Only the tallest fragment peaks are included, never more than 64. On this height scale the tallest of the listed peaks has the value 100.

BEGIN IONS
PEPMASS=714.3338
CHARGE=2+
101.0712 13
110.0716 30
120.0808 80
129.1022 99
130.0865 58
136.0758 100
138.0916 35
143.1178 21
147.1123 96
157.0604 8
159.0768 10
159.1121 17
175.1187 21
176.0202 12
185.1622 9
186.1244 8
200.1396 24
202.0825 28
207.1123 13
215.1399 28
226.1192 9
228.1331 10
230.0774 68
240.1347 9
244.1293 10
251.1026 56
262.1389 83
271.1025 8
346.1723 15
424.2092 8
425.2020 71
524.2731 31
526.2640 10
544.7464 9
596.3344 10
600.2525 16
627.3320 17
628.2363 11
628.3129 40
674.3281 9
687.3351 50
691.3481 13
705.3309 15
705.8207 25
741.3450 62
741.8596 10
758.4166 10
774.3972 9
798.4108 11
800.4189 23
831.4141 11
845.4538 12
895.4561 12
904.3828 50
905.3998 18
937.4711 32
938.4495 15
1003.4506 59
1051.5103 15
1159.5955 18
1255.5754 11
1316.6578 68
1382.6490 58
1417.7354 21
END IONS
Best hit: D[Carbamidomethyl]GFNHIYVYDK - 0.60 or [Carbamidomethyl]-DGFNHIYVYDK - 0.25
Source protein: Dipeptidyl-peptidase-4 (SAMN05444388_101522, A0A1M5GQZ5)
Position in protein: 344-354
Observed mass: 1426.653 Da
Annotation, taking the likeliest candidate:
  110.07 H immonium
  120.08 F immonium
  129.10 y1-18
  130.09 y1-17
  136.08 Y immonium
  147.11 y1
  202.08 a2
  230.08 b2
  244.13 y2-18
  262.14 y2
  425.20 y3
  524.27 y4
  526.26 y8^2
  600.25 a5
  628.24 b5
  628.31 y10^2
  687.34 y5
  705.33 parent-18^2
  705.82 parent-17^2
  741.35 b6
  800.42 y6
  904.38 b7
  937.47 y7
  1003.45 b8
  1051.51 y8

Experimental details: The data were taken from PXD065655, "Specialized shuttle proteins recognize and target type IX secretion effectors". organism=Flavobacterium johnsoniae. Proteins were proteolysed with trypsin. Data acquired on Q Exactive Plus. Where isotope peaks gave a fragment's charge, it was converted to its singly charged m/z.